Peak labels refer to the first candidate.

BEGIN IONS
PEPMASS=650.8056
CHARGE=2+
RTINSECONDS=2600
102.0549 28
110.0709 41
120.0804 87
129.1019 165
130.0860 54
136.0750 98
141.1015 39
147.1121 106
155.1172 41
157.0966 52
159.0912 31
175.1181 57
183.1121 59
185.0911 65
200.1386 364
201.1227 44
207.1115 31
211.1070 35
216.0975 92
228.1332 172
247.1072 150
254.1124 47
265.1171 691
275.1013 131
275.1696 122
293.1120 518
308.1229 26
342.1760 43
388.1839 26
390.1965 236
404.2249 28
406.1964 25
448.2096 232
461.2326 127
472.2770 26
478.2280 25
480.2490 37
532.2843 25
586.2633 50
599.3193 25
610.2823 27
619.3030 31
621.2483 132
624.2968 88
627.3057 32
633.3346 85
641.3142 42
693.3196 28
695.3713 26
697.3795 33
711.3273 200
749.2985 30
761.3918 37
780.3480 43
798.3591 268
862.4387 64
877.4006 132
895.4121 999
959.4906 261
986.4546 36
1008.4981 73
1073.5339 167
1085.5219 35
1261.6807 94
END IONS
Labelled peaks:
a1	102.0549
y1-H2O	129.1019
y1-NH3	130.0860
immonium Y	136.0750
y1	147.1121
internal PS-CO	157.0966
internal PS	185.0911
y2-H2O	200.1386
y2-NH3	201.1227
a2	265.1171
b2-H2O	275.1013
y3	275.1696
b2	293.1120
b3-H2O	388.1839
y4	390.1965
b3	406.1964
y9++	448.2096
y5	461.2326
internal PSSYAN[+0.9840]	621.2483
y6	624.2968
y7-H2O	693.3196
y7	711.3273
y8-H2O	780.3480
y8	798.3591
y9-H2O	877.4006
y9	895.4121
y10	1008.4981
Leading candidate: EYLPSSYAN[+0.9840]GAK
Estimated probability: 99%
Chemical formula: C58H85N13O21
Calculated mass: 1299.5983 Da
Precursor error: -1.3 ppm
Intensity explained: 70%
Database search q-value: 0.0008
From protein: Aldehyde-alcohol dehydrogenase (VC_2033, Q9KQG5)
Residues: 683-694
Organism: Vibrio cholerae
Measured neutral mass: 1299.597 Da
Order taken from the database: E1-Y2, G10-A11

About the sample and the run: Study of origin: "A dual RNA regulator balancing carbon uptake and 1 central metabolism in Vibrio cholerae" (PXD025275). Source organism: Vibrio cholerae O1 biovar El Tor str. N16961. Sample conditions: material: cell lysate immunoprecipitate; genotype: wild type with SPA-tagged vcdP over-expression plasmid; treatment: anti-FLAG pull-down; medium: LB; time: mid-log phase. The protein sample was treated with trypsin for digestion. Instrument: Q Exactive Plus (fragmentation by HCD).